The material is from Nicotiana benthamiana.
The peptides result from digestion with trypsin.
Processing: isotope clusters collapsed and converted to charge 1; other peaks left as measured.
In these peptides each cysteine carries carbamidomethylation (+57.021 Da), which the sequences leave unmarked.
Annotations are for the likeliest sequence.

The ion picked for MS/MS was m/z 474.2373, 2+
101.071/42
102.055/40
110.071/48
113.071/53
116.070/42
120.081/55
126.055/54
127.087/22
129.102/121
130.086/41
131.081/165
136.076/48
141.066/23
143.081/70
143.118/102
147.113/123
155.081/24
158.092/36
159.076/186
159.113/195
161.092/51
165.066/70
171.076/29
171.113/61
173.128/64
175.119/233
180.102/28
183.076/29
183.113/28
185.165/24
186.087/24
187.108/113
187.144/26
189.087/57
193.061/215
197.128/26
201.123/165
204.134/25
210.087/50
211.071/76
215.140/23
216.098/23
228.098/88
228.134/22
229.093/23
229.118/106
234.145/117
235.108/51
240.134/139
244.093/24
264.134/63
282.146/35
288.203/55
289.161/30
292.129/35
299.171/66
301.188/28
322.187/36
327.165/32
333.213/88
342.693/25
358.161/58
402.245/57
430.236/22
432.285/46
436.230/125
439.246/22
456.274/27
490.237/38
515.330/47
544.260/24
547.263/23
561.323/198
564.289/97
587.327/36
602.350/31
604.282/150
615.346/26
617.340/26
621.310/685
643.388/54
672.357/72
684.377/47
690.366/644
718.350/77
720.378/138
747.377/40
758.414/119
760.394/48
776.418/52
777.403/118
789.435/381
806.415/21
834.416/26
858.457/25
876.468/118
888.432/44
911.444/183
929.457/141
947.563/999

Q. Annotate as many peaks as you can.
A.
m/z 101.071: imm. Q
m/z 120.081: imm. F
m/z 143.081: a1+
m/z 158.092: y1-NH3+
m/z 171.076: b1+
m/z 175.119: y1+
m/z 210.087: b2-H2O+
m/z 211.071: b2-NH3+
m/z 228.098: b2+
m/z 299.171: a3+
m/z 322.187: y2+
m/z 327.165: b3+
m/z 436.230: y3+
m/z 547.263: y4-NH3+
m/z 564.289: y4+
m/z 604.282: y5-NH3+
m/z 621.310: y5+
m/z 720.378: y6+
m/z 777.403: y7+

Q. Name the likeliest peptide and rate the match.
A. (ac)-QGVGQNFR
Reliability: probable, 90%